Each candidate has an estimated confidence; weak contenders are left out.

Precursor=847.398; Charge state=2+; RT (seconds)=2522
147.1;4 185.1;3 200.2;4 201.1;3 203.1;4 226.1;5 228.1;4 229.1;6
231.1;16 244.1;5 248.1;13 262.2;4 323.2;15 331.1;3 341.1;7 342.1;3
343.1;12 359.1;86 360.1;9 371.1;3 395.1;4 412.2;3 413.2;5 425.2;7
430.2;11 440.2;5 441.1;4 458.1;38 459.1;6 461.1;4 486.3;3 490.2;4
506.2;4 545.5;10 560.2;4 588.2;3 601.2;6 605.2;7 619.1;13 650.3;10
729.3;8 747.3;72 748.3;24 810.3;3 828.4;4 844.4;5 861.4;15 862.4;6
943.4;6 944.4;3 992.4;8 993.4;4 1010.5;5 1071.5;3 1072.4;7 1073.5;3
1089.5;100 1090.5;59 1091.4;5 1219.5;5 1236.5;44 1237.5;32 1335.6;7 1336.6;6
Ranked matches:
1. DDQVFPMNPPKYDK (99%)
Molecular formula: C76H112N18O24S | Matched intensity: 82% | Bond coverage: 11 of 13 | Stretches of unproven order: P10-K11
Explained peaks:
147.1 → y1
203.1 → a2
231.1 → b2
244.1 → y2-H2O
262.2 → y2
331.1 → a3
341.1 → b3-H2O
359.1 → b3
360.1 → b3 13C
425.2 → y3
430.2 → a4
440.2 → b4-H2O
458.1 → b4
459.1 → b4 13C
545.5 → y9++
588.2 → b5-NH3
605.2 → b5
619.1 → y10++
650.3 → y5
729.3 → y6-H2O
747.3 → y6
748.3 → y6 13C
844.4 → y7-NH3
861.4 → y7
862.4 → y7 13C
992.4 → y8
993.4 → y8 13C
1071.5 → y9-H2O
1072.4 → y9-NH3
1073.5 → y9-NH3 13C
1089.5 → y9
1090.5 → y9 13C
1219.5 → y10-NH3
1236.5 → y10
1237.5 → y10 13C
1335.6 → y11
1336.6 → y11 13C

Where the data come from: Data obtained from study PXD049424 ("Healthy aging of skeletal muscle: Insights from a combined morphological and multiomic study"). The material is from Homo sapiens. Sample details: material: skeletal muscle biopsy; clinical group: healthy (no neuromuscular disorder); extract: whole tissue protein lysate, tryptic digest. Proteolysis was carried out with trypsin. Acquisition details: instrument Orbitrap Fusion Lumos, fragmentation HCD. Fragments were measured at unit resolution, so match them within 0.5 m/z.